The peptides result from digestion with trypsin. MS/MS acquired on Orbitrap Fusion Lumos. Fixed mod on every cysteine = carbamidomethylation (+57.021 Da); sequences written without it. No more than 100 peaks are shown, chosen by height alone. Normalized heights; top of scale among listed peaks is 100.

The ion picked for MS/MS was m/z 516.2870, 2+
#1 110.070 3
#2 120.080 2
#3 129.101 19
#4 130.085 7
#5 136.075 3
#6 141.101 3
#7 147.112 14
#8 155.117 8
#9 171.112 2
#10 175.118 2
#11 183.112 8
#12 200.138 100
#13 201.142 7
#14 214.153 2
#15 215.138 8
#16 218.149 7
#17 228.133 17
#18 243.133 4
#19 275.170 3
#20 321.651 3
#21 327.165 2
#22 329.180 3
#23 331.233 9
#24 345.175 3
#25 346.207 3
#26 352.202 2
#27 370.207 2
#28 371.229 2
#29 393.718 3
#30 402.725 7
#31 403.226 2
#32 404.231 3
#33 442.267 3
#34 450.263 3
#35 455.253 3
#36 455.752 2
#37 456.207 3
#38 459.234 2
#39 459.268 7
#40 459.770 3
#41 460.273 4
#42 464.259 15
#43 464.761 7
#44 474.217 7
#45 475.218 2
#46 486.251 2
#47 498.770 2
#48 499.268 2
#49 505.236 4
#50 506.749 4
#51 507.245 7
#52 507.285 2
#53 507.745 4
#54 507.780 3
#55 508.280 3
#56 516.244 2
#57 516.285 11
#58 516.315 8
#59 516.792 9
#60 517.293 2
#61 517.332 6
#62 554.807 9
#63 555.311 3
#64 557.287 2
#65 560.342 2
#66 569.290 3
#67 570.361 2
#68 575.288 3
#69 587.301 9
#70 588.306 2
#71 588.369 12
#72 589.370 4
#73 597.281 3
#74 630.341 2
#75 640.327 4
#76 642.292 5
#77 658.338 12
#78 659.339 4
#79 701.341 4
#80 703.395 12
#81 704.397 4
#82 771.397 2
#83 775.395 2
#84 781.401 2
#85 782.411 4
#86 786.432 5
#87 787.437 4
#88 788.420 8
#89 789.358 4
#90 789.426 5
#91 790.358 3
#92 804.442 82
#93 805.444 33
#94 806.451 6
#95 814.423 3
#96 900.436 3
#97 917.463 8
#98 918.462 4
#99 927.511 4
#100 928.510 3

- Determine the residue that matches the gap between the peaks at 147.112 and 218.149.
  A gap of 71.037 fits alanine (A), residue mass 71.037.

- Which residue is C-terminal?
  That is lysine (K).

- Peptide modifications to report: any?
  None to report.

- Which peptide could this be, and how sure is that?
  NITDKELAK (near certain)

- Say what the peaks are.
  a2 = 200.138; y7 = 804.442; y7+i = 805.444; y1-H2O = 129.101; b2 = 228.133; y1 = 147.112; y5 = 588.369; y6 = 703.395; precursor^2 = 516.285; y3 = 331.233; int IT = 215.138; a2+i = 201.142; y1-NH3 = 130.085; y8^2 = 459.268; y2 = 218.149; int TDKE = 474.217; y7^2 = 402.725; y7+2i = 806.451; y7-H2O = 786.432; y6+i = 704.397; y5+i = 589.370; b6 = 701.341; y7-H2O+i = 787.437; y4-H2O = 442.267; y8-H2O^2 = 450.263; b7 = 814.423; int TDK = 345.175; y8^2+i = 459.770; y7-H2O^2 = 393.718; b3 = 329.180; int TDKE+i = 475.218; int KEL = 371.229; y5-H2O = 570.361; precursor-H2O^2 = 507.285; y7^2+i = 403.226; y6^2 = 352.202; int DKEL = 486.251; int TDK-H2O = 327.165
Probable second peptide in the scan: IENNTIAGAK, 2+, precursor 515.78. Ions: b2 = 243.133; y3 = 275.170; y4 = 346.207; y8 = 788.420; y9 = 917.463